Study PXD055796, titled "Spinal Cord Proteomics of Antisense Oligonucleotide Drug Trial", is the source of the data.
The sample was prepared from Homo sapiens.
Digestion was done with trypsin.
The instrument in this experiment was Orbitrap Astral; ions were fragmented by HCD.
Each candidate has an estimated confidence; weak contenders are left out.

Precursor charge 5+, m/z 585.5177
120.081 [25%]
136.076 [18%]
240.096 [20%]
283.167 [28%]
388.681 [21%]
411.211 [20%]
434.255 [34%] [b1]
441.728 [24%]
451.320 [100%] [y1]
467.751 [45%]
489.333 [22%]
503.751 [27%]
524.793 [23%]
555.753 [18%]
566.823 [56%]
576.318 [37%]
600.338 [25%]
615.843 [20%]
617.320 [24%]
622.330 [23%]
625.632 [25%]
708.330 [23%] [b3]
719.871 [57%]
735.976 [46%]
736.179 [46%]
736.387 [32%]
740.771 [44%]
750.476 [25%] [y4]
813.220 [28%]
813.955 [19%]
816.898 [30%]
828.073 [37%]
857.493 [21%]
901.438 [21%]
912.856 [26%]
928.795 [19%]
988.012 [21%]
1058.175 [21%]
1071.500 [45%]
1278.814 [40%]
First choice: [TMTpro]-ENC[Carbamidomethyl]LILAVSPANSDLANSDALK[TMTpro]
Reliability: 60%
Close rivals: another sequence or form, probability 40%
Observed mass: 2922.552 Da